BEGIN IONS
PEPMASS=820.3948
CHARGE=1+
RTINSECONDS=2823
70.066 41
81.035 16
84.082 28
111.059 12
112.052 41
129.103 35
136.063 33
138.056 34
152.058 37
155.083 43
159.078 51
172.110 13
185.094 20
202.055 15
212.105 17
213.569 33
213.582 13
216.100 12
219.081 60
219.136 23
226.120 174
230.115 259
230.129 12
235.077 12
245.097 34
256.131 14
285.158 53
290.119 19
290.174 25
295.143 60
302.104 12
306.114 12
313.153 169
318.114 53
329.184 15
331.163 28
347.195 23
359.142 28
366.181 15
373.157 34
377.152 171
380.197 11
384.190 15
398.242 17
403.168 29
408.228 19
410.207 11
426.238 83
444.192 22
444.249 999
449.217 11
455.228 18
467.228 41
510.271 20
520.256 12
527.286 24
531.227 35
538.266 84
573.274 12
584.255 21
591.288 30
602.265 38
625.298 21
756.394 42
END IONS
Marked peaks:
- 219.14: y2
- 290.17: y3
- 347.20: y4
- 444.25: y5
- 591.29: y6
- 159.08: b2
- 230.12: b3
- 377.15: b4
- 531.23: b6
- 602.27: b7
- 329.18: y4-H2O
- 426.24: y5-H2O
- 527.29: y6-CH4SO
- 573.27: y6-H2O
- 313.15: b4-CH4SO
- 359.14: b4-H2O
- 410.21: b5-CH4SO
- 467.23: b6-CH4SO
- 538.27: b7-CH4SO
- 584.26: b7-H2O
- 625.30: b8-CH4SO
- 756.39: parent-CH4SO
- 155.08: PG internal
- 216.10: GAS internal
- 219.08: AM[Oxidation] internal
- 226.12: PGA internal
- 245.10: M[Oxidation]P internal
- 290.12: AAM[Oxidation] internal
- 373.16: AM[Oxidation]PG internal
- 70.07: immonium P
Best candidate: SAAM[Oxidation]PGASL
How sure: 99%
Alternative assignments: none in contention
Mods: oxidation on M4 | Elemental formula: C33H57N9O13S | Theoretical neutral mass: 819.3797 Da | Precursor mass error: +9.6 ppm | Intensity explained: 77% | Bond coverage: 6 of 8 | Precursor neutral mass: 819.388 Da

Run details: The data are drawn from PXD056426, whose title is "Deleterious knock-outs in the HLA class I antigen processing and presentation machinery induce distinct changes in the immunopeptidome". The sample was prepared from Homo sapiens. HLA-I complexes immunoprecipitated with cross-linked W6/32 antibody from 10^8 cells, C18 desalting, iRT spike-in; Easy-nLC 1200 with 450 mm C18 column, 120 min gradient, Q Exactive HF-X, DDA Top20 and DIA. These peptides were analyzed without prior protease digestion. How were the ions fragmented? By HCD.